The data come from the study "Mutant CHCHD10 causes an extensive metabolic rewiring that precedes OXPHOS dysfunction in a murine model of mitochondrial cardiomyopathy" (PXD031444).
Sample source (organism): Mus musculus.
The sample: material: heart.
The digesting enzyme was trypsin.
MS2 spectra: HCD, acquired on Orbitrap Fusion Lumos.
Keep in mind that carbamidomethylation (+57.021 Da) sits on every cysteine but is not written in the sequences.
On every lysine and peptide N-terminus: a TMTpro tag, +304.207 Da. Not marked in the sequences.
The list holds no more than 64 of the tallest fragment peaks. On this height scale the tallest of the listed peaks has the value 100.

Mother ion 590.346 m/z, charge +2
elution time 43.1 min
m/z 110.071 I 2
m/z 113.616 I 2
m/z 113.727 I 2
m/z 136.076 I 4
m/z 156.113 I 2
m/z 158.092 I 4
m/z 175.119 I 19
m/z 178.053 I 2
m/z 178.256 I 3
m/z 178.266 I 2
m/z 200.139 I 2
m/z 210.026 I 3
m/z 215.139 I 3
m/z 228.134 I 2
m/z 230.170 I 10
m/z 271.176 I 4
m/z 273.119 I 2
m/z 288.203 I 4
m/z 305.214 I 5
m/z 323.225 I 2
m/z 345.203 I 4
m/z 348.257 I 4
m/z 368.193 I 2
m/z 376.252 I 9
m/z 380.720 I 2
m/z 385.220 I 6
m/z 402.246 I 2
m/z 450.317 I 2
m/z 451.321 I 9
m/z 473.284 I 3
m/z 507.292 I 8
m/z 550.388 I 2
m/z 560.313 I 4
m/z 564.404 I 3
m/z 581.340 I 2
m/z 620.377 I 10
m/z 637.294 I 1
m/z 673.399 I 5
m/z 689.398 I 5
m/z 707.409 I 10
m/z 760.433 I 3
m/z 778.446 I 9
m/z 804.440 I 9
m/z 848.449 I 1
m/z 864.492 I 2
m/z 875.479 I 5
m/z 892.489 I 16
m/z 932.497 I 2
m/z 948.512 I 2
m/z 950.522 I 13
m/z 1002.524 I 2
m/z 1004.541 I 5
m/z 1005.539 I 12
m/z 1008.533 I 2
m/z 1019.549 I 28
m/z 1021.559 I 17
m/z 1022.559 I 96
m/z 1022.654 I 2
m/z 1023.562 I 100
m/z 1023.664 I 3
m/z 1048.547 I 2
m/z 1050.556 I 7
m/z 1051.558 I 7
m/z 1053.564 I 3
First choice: AMLSANIR [99%]
Elemental formula: C44[13C]7H91N13[15N]2O14S
Calculated mass: 1178.6766 Da
Intensity explained: 28%
Cleavages seen: 7 of 7
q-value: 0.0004
Precursor neutral mass: 1178.677 Da
Fragment ions:
175.119 y1
892.489 b6
707.409 b4
620.377 b3
376.252 b1
804.440 y7
778.446 b5
507.292 b2
385.220 y3-17
689.398 b4-18
305.214 intact tag
673.399 y6
288.203 y2
560.313 y5
271.176 y2-17
348.257 a1
158.092 y1-17
760.433 b5-18
473.284 y4
581.340 parent-18(2+)
273.119 int(SAN)
402.246 y3
864.492 a6